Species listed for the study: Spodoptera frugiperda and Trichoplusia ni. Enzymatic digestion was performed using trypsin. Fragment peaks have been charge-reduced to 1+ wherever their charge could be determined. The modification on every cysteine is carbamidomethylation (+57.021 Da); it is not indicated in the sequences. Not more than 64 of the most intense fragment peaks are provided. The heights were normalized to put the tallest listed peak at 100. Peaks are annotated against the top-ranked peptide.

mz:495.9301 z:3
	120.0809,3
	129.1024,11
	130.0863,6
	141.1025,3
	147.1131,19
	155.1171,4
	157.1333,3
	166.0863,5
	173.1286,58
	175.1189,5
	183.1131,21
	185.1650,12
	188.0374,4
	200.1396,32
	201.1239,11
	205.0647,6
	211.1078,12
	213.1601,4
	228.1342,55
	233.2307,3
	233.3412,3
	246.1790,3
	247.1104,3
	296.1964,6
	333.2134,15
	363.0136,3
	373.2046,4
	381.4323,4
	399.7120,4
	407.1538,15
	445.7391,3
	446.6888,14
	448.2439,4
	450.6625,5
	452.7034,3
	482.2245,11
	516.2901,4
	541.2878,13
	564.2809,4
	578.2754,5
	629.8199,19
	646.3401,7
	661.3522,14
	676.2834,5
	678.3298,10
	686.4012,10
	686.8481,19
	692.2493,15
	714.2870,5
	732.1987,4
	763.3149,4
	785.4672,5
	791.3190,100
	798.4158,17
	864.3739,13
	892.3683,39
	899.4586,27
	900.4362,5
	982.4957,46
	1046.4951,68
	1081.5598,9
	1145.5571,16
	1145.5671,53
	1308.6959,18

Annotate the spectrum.
147.11 [y1], 246.18 [y2], 333.21 [y3], 448.24 [y4], 661.35 [y6], 798.42 [y7], 399.71 [y7++], 899.46 [y8], 1046.50 [y9], 1145.56 [y10], 686.85 [y12++], 228.13 [b2], 129.10 [y1-H2O], 130.09 [y1-NH3], 982.50 [y9-CH4SO], 1081.56 [y10-CH4SO], 564.28 [y10-H2O++], 1308.70 [y12-CH4SO], 678.33 [y12-NH3++], 211.11 [b2-NH3], 200.14 [a2]

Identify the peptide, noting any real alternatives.
* INIVM(+15.99)THNVDSVK: 0.99